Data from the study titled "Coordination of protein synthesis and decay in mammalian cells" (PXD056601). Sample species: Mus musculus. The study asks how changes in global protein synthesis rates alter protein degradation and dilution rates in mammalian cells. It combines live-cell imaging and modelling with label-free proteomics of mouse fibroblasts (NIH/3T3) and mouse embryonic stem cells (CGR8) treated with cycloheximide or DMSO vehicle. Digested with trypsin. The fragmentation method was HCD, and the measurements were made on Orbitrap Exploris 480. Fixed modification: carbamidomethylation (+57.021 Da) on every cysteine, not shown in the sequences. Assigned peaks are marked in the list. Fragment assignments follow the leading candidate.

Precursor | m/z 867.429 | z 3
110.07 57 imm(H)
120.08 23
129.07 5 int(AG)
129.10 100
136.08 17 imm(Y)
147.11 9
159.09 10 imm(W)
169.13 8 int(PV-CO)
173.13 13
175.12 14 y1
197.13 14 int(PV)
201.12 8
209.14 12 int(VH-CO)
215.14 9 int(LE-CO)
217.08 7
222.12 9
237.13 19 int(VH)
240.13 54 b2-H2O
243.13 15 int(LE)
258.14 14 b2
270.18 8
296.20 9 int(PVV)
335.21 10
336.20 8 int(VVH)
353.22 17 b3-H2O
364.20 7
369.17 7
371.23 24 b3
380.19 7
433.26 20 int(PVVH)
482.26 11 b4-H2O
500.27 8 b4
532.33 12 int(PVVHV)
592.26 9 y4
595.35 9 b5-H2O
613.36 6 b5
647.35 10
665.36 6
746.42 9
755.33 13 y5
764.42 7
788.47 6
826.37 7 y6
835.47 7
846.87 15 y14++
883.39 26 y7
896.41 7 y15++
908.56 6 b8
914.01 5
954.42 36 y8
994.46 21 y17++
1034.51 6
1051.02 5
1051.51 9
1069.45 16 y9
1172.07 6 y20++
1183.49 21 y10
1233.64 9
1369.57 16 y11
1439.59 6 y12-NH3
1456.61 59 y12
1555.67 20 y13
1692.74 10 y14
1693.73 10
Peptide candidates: {"EKLELPVVHVSWNDAGAYCAWR": "99%"}
Mods: only the fixed ones
Formula: C118H174N32O33S
Calculated mass: 2599.2642 Da
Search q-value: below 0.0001
Protein: Inactive C-alpha-formylglycine-generating enzyme 2 (Sumf2, Q8BPG6)
Organism: Mus musculus
Stretches of unproven order: E1-K2, P6-V7, C19-W21